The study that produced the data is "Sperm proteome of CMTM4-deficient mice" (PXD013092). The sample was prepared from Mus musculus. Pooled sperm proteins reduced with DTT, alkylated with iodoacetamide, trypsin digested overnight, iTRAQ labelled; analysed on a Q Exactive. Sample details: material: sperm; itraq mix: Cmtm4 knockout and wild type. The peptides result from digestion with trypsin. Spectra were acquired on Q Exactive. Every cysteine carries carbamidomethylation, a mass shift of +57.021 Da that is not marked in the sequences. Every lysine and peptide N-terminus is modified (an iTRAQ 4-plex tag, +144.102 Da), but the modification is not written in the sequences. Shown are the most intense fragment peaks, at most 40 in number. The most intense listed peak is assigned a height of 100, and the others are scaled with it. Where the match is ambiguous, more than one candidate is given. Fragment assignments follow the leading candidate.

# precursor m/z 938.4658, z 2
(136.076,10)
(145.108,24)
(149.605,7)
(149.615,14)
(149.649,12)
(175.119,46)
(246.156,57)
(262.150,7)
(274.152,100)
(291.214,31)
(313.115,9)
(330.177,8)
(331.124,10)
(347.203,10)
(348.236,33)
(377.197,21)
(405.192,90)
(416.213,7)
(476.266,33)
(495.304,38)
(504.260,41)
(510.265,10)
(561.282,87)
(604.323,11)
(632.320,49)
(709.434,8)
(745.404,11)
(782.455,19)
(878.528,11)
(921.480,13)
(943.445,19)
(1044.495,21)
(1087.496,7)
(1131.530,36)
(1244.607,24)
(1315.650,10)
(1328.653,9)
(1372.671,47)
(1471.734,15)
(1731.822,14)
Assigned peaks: y1 +R = 175.12; y2 +A = 246.16; y3 +T = 347.20; y4 +Y = 510.27; y9 = 943.45; y10 +T = 1044.50; y11 +S = 1131.53; y12 +L = 1244.61; y13 +A = 1315.65; y14 +G = 1372.67; y15 +V = 1471.73; b1 +E = 274.15; b2 +M = 405.19; b3 +V = 504.26; b4 +G = 561.28; b5 +A = 632.32; b6 +L = 745.40; y3-NH3 = 330.18; a2 = 377.20; a3 = 476.27; a5 = 604.32; immonium Y = 136.08; tag ion = 145.11
Interpretation: EMVGALSTSSTSAYTAR [0.99]
Modified residues: only the fixed ones | Formula: C75[13C]3H130N21[15N]O29S | Share of listed intensity explained: 76% | Backbone bonds with an ion: 12 of 16 | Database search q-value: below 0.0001